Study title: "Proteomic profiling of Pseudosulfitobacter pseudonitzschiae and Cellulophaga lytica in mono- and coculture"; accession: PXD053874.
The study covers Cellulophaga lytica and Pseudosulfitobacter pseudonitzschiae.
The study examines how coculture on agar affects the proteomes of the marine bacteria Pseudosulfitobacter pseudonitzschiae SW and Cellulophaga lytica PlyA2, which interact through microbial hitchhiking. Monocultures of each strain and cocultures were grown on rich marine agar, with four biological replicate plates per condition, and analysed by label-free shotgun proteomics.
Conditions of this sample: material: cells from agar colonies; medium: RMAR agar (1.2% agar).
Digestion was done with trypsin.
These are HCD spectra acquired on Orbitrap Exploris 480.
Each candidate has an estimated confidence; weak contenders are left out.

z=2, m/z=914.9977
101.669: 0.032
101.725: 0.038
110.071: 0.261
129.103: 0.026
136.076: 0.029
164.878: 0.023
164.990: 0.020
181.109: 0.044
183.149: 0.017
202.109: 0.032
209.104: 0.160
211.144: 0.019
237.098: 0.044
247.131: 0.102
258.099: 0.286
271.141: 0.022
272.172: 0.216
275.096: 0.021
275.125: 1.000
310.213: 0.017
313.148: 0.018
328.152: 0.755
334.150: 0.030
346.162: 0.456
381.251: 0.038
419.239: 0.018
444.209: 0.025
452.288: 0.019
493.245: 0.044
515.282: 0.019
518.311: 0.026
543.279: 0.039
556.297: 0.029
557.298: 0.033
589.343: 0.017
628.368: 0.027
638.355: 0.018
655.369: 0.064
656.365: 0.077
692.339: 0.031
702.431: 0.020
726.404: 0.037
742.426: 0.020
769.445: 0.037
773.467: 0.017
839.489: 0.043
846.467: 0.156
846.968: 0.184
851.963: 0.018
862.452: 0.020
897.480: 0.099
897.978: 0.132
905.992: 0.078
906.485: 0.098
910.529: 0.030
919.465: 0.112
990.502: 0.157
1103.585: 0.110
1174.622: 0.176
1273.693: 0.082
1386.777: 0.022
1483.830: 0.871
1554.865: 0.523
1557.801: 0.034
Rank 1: HHAPIVAIAGGLGSFEPR (firm)
Molecular formula: C83H129N25O22 | Calculated monoisotopic mass: 1827.9744 Da | Share of listed intensity explained: 82% | Precursor neutral mass: 1827.981 Da | Order taken from the database: G10-L12, G13-E16, P17-R18
Fragment annotation: 110.07 (H immonium), 181.11 (HA-CO internal), 183.15 (PI-CO internal), 209.10 (HA internal), 211.14 (PI internal), 247.13 (a2), 272.17 (y2), 275.13 (b2), 310.21 (PIV internal), 328.15 (b3-H2O), 346.16 (b3), 381.25 (APIV internal), 419.24 (HAPI internal), 556.30 (b5), 655.37 (b6), 692.34 (y6), 726.40 (b7), 742.43 (y15^2), 839.49 (b8), 846.47 (y17^2), 846.97 (y17^2 iso1), 905.99 (precursor-H2O^2), 906.49 (precursor-NH3^2), 910.53 (b9), 919.47 (y9), 990.50 (y10), 1103.59 (y11), 1174.62 (y12), 1273.69 (y13), 1386.78 (y14), 1483.83 (y15), 1554.87 (y16)